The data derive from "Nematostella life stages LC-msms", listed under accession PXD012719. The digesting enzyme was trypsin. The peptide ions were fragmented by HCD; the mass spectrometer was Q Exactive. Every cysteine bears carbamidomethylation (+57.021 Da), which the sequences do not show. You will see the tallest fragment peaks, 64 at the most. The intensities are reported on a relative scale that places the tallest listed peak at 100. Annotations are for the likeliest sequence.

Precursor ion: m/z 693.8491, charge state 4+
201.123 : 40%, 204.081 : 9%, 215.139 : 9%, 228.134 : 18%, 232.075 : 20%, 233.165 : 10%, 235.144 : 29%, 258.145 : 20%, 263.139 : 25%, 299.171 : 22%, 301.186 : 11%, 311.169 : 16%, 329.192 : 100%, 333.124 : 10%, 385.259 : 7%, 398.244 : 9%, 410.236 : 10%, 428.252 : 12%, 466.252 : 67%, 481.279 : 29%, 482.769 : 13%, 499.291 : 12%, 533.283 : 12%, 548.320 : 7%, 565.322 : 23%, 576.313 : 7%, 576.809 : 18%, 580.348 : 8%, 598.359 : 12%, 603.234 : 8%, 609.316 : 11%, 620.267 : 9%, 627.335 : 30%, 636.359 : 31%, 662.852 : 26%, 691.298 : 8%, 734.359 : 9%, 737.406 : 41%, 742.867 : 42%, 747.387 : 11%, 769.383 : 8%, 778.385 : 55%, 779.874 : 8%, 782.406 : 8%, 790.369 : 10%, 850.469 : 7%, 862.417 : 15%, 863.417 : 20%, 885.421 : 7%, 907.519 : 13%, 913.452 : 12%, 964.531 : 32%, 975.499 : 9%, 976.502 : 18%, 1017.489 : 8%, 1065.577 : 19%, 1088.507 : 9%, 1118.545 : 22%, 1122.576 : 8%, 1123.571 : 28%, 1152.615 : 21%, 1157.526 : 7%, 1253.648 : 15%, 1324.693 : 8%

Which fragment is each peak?
201.12 [b2], 204.08 [internal-AC-CO], 215.14 [internal-LT], 228.13 [internal-VGA], 232.08 [internal-AC], 258.15 [b3], 299.17 [internal-GAVA], 311.17 [b4-H2O], 329.19 [y3], 333.12 [internal-CAT], 410.24 [b5-H2O], 428.25 [b5], 466.25 [y4], 481.28 [b6-H2O], 482.77 [y10++], 499.29 [b6], 565.32 [y5], 576.81 [y12++], 580.35 [b7-H2O], 598.36 [b7], 627.34 [y13++], 636.36 [y6], 662.85 [y14++], 734.36 [y15-NH3++], 737.41 [y7], 742.87 [y15++], 769.38 [y16-H2O++], 778.39 [y16++], 782.41 [b9-H2O], 907.52 [y9], 913.45 [y19++], 964.53 [y10], 1065.58 [y11], 1118.55 [b12], 1152.62 [y12], 1253.65 [y13], 1324.69 [y14]

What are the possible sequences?
TVGAVAVDSFGNVACATSTGGLTAVHPGR, probability 0.99

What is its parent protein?
Uncharacterized protein (NEMVEDRAFT_v1g160405, A7RM62), residues 183 to 211.